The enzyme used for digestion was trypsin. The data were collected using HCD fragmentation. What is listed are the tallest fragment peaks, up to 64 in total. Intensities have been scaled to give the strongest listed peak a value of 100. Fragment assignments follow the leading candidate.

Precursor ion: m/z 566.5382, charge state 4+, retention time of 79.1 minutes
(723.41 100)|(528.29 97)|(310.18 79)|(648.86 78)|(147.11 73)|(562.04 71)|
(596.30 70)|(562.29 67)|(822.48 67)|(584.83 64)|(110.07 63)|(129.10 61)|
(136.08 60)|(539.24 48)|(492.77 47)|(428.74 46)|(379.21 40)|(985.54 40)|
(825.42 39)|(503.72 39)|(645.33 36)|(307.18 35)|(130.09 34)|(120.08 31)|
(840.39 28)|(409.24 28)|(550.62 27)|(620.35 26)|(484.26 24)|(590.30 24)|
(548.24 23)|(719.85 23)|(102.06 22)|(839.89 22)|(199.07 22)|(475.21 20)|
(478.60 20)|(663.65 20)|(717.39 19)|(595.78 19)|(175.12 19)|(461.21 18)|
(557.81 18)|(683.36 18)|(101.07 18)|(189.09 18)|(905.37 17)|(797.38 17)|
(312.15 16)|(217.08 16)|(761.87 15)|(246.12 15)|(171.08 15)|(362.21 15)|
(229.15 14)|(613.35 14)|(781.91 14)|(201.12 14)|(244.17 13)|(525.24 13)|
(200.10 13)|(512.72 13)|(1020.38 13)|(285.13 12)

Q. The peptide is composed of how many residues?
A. Length: 22 residues.

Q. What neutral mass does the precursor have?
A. 2262.124 Da, the result of (m/z minus 1.00728) times 4.

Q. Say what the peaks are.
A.
175.12	y1 +R
130.09	y3 3+ +GR
613.35	y6 +PGA
307.18	y6 2+
379.21	y8 2+ +GS
428.74	y9 2+ +V
492.77	y10 2+ +Q
528.29	y11 2+ +A
584.83	y12 2+ +L
620.35	y13 2+ +A
648.86	y14 2+ +G
717.39	y15 2+ +H
478.60	y15 3+
781.91	y16 2+ +E
825.42	y17 2+ +S
550.62	y17 3+
596.30	y18 3+ +H
645.33	y19 3+ +F
217.08	b2 +ES
548.24	b10 2+
683.36	y7-NH3
199.07	b2-H2O
312.15	b3-H2O
475.21	b8-H2O 2+
503.72	b9-H2O 2+
539.24	b10-H2O 2+
595.78	b11-H2O 2+
102.06	a1
189.09	a2
562.04	precursor-H2O 4+
562.29	precursor-NH3 4+
200.10	int(AQ)
201.12	int(SL)
285.13	int(FH)
101.07	Q immonium
110.07	H immonium
120.08	F immonium

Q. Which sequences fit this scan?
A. ESLFHSEHGALAQVGSPGAGRR
Confidence: firm, 99%